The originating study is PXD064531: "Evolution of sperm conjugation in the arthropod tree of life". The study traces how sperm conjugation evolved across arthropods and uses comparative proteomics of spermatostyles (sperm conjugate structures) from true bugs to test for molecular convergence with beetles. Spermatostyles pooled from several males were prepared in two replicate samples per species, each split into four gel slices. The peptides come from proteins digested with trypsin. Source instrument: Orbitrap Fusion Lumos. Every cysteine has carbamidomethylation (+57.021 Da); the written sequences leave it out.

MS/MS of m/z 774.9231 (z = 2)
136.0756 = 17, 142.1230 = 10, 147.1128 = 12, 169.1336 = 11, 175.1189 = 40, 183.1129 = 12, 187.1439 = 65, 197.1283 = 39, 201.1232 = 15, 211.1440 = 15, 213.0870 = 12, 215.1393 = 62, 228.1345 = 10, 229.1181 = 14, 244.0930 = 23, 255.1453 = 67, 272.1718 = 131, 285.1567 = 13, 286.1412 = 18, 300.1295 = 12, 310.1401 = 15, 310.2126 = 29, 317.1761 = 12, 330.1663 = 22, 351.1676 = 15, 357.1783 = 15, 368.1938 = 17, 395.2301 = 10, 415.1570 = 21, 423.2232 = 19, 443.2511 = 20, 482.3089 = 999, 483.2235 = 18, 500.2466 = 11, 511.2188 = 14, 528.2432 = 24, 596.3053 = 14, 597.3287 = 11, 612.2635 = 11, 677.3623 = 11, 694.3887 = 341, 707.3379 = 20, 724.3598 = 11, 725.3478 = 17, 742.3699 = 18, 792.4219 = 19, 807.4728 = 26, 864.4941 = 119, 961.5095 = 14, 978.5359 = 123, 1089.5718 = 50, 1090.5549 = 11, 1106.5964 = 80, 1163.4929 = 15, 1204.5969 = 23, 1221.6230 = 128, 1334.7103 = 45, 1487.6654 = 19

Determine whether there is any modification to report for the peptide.
No, there is none to report.

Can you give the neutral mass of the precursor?
Subtract 1.00728 from the m/z and multiply the result by 2: 1547.832 Da.

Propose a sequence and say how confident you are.
LTLDQNGIPDPIPR
ID confidence: very strong, 99%

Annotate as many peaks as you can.
  175.1189 y1
  187.1439 a2
  197.1283 b2-H2O
  201.1232 internal LD-CO
  211.1440 internal IP
  213.0870 internal PD
  215.1393 b2
  229.1181 internal LD
  244.0930 internal DQ
  255.1453 y2-NH3
  272.1718 y2
  285.1567 internal NGI
  300.1295 internal QNG
  310.1401 internal PDP
  310.2126 b3-H2O
  330.1663 internal TLD
  357.1783 internal LDQ
  395.2301 y7-H2O^2
  415.1570 internal DQNG
  423.2232 internal IPDP
  443.2511 b4
  482.3089 y4
  677.3623 y6-NH3
  694.3887 y6
  724.3598 b7-H2O
  725.3478 b7-NH3
  742.3699 b7
  807.4728 y7
  864.4941 y8
  961.5095 y9-NH3
  978.5359 y9
  1089.5718 y10-NH3
  1106.5964 y10
  1204.5969 y11-NH3
  1221.6230 y11
  1334.7103 y12